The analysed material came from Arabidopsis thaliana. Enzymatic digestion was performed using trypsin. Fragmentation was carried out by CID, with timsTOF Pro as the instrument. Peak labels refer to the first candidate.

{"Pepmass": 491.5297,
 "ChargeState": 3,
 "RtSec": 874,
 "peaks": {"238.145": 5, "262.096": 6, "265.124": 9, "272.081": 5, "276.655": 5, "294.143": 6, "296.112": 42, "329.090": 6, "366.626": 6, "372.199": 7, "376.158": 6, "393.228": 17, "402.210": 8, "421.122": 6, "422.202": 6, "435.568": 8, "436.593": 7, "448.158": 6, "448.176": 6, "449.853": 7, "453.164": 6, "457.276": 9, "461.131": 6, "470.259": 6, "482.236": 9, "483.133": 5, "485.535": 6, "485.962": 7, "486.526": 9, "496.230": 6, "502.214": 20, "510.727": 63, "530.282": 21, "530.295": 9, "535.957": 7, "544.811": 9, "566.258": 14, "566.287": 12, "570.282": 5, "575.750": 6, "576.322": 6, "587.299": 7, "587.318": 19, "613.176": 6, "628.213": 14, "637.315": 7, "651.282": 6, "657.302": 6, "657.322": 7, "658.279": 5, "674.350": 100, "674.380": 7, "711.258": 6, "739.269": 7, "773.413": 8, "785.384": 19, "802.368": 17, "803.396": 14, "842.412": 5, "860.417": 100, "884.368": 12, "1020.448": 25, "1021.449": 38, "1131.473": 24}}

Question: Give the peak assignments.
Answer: y3 +FAR 393.228, y4 +H 530.282, y5 +G 587.299, y6 +S 674.350, y7 +E 803.396, y8 +G 860.417, y9 +C(cam) 1020.448, y9++ 510.727, b4 613.176, y5-NH3 570.282, y6-NH3 657.302, y7-H2O 785.384, y8-H2O 842.412, y8-NH3++ 422.202, y9-NH3++ 502.214, y10-H2O 1131.473, a2 296.112, p-H2O+++ 485.535

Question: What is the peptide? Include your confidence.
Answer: C(cam)YEC(cam)GESGHFAR (very high)

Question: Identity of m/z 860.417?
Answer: That's y8 at m/z 860.417, in other words the last 8 residues (GESGHFAR), charge 1+.